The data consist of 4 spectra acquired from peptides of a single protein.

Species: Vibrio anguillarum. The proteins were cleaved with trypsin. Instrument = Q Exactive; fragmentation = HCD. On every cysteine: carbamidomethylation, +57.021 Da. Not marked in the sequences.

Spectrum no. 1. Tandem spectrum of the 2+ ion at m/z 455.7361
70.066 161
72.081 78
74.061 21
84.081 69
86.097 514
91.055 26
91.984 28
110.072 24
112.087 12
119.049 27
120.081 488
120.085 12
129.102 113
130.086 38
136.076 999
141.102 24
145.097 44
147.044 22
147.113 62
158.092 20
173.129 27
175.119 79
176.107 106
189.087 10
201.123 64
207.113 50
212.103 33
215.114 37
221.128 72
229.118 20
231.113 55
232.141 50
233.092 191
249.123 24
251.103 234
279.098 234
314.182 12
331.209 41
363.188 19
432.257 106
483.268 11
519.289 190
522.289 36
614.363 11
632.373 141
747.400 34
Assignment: YDLSTVGR (prob. 99%)
Peak labels:
70.066 161 ?
72.081 78 V immonium
74.061 21 T immonium
84.081 69 ?
86.097 514 L/I immonium
91.055 26 ?
91.984 28 ?
110.072 24 ?
112.087 12 R-NH3 immonium
119.049 27 ?
120.081 488 ?
120.085 12 ?
129.102 113 ?
130.086 38 ?
136.076 999 Y immonium
141.102 24 ?
145.097 44 ?
147.044 22 ?
147.113 62 ?
158.092 20 y1-NH3
173.129 27 internal-LS-CO
175.119 79 y1
176.107 106 ?
189.087 10 internal-ST
201.123 64 internal-LS
207.113 50 ?
212.103 33 ?
215.114 37 y2-NH3
221.128 72 ?
229.118 20 internal-DL
231.113 55 ?
232.141 50 y2
233.092 191 ?
249.123 24 ?
251.103 234 a2
279.098 234 b2
314.182 12 y3-NH3
331.209 41 y3
363.188 19 ?
432.257 106 y4
483.268 11 ?
519.289 190 y5
522.289 36 ?
614.363 11 y6-H2O
632.373 141 y6
747.400 34 y7

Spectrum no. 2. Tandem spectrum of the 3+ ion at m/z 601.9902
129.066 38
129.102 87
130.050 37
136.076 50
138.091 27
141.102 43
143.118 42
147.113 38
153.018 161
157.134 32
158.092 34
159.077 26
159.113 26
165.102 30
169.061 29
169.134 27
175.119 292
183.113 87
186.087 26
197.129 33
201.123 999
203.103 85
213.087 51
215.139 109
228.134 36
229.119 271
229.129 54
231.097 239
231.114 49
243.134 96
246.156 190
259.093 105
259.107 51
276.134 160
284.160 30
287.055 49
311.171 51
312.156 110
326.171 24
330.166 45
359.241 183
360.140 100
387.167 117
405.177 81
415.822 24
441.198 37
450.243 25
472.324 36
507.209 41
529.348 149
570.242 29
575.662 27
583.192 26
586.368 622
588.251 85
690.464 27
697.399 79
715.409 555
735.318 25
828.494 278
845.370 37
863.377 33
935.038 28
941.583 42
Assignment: DLTEEFQILEGGLLAR (prob. 99%)
Peak labels:
129.066 38 ?
129.102 87 ?
130.050 37 ?
136.076 50 ?
138.091 27 ?
141.102 43 ?
143.118 42 ?
147.113 38 ?
153.018 161 ?
157.134 32 ?
158.092 34 y1-NH3
159.077 26 ?
159.113 26 ?
165.102 30 ?
169.061 29 ?
169.134 27 ?
175.119 292 y1
183.113 87 ?
186.087 26 ?
197.129 33 internal-LT-H2O
201.123 999 a2
203.103 85 internal-TE-CO
213.087 51 internal-TE-H2O
215.139 109 internal-LT
228.134 36 internal-GGL
229.119 271 b2
229.129 54 y2-NH3
231.097 239 internal-TE
231.114 49 ?
243.134 96 internal-LE
246.156 190 y2
259.093 105 internal-EE
259.107 51 ?
276.134 160 internal-FQ
284.160 30 ?
287.055 49 ?
311.171 51 ?
312.156 110 b3-H2O
326.171 24 ?
330.166 45 b3
359.241 183 y3
360.140 100 internal-TEE
387.167 117 internal-EFQ-H2O
405.177 81 internal-EFQ
415.822 24 ?
441.198 37 b4-H2O
450.243 25 ?
472.324 36 y4
507.209 41 internal-TEEF
529.348 149 y5
570.242 29 b5-H2O
575.662 27 ?
583.192 26 ?
586.368 622 y6
588.251 85 b5
690.464 27 ?
697.399 79 y7-H2O
715.409 555 y7
735.318 25 b6
828.494 278 y8
845.370 37 b7-H2O
863.377 33 b7
935.038 28 ?
941.583 42 y9

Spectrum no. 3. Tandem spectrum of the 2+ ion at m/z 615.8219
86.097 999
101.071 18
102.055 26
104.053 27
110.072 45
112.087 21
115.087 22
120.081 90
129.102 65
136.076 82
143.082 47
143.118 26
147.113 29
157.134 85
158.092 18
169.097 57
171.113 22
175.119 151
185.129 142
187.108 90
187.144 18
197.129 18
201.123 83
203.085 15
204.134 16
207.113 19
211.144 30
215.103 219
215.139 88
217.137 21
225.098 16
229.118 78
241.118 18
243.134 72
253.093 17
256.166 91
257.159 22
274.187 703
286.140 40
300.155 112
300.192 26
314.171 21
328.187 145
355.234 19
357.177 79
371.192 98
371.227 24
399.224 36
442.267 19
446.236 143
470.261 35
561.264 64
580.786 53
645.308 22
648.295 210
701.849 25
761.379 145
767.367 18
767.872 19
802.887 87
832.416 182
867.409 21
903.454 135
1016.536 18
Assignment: VDIAALSDGDVR (prob. 99%)
Peak labels:
86.097 999 L/I immonium
101.071 18 ?
102.055 26 ?
104.053 27 ?
110.072 45 ?
112.087 21 R-NH3 immonium
115.087 22 internal-AA-CO
120.081 90 ?
129.102 65 ?
136.076 82 ?
143.082 47 internal-AA
143.118 26 ?
147.113 29 ?
157.134 85 internal-IA-CO
158.092 18 y1-NH3
169.097 57 ?
171.113 22 ?
175.119 151 y1
185.129 142 internal-IA
187.108 90 a2
187.144 18 ?
197.129 18 ?
201.123 83 internal-LS
203.085 15 ?
204.134 16 ?
207.113 19 ?
211.144 30 ?
215.103 219 b2
215.139 88 ?
217.137 21 ?
225.098 16 ?
229.118 78 internal-DI
241.118 18 ?
243.134 72 ?
253.093 17 ?
256.166 91 internal-IAA
257.159 22 y2-NH3
274.187 703 y2
286.140 40 ?
300.155 112 internal-DIA
300.192 26 a3
314.171 21 ?
328.187 145 b3
355.234 19 ?
357.177 79 ?
371.192 98 internal-DIAA
371.227 24 a4
399.224 36 b4
442.267 19 a5
446.236 143 y4
470.261 35 b5
561.264 64 y5
580.786 53 ?
645.308 22 ?
648.295 210 y6
701.849 25 ?
761.379 145 y7
767.367 18 ?
767.872 19 ?
802.887 87 ?
832.416 182 y8
867.409 21 ?
903.454 135 y9
1016.536 18 y10

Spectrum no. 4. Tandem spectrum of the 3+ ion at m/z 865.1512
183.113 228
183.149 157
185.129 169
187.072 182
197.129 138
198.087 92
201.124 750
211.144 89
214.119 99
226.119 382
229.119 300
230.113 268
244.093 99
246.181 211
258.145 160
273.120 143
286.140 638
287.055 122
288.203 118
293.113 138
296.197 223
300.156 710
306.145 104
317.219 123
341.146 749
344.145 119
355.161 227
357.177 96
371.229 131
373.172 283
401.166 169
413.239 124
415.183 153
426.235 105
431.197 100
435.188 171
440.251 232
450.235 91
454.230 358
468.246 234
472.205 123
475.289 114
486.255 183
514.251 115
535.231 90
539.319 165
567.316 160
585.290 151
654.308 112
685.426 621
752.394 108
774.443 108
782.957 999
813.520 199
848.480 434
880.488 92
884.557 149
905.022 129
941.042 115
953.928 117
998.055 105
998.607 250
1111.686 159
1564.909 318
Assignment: LSLGDLDAIMPQDLINAKPISAAVK (prob. 99%)
Peak labels:
183.113 228 b2-H2O
183.149 157 internal-PI-CO
185.129 169 internal-AI
187.072 182 internal-DA
197.129 138 ?
198.087 92 ?
201.124 750 b2
211.144 89 internal-PI
214.119 99 ?
226.119 382 internal-PQ
229.119 300 internal-DL
230.113 268 internal-SAA
244.093 99 internal-QD
246.181 211 y2
258.145 160 internal-SLG
273.120 143 ?
286.140 638 internal-LGD
287.055 122 ?
288.203 118 ?
293.113 138 ?
296.197 223 b3-H2O
300.156 710 internal-LDA
306.145 104 ?
317.219 123 y3
341.146 749 internal-PQD
344.145 119 internal-DLD
355.161 227 ?
357.177 96 internal-QDL
371.229 131 b4
373.172 283 internal-SLGD
401.166 169 internal-GDLD
413.239 124 internal-LDAI
415.183 153 internal-DLDA
426.235 105 ?
431.197 100 internal-DAIM
435.188 171 ?
440.251 232 internal-PISAA
450.235 91 ?
454.230 358 internal-PQDL
468.246 234 b5-H2O
472.205 123 ?
475.289 114 y5
486.255 183 b5
514.251 115 ?
535.231 90 ?
539.319 165 internal-PISAAV
567.316 160 internal-PQDLI
585.290 151 ?
654.308 112 ?
685.426 621 y7
752.394 108 ?
774.443 108 y15-NH3(2+)
782.957 999 y15(2+)
813.520 199 y8
848.480 434 y16(2+)
880.488 92 ?
884.557 149 y9
905.022 129 y17(2+)
941.042 115 ?
953.928 117 ?
998.055 105 y19(2+)
998.607 250 y10
1111.686 159 y11
1564.909 318 y15

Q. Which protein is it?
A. DNA-directed RNA polymerase subunit beta (rpoB, A0A1Q1L9C9).

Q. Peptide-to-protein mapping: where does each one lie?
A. YDLSTVGR (395-402), LSLGDLDAIMPQDLINAKPISAAVK (479-503), DLTEEFQILEGGLLAR (959-974), VDIAALSDGDVR (1158-1169).

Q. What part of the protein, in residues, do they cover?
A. Sequence coverage is 5% (61 of 1342 residues).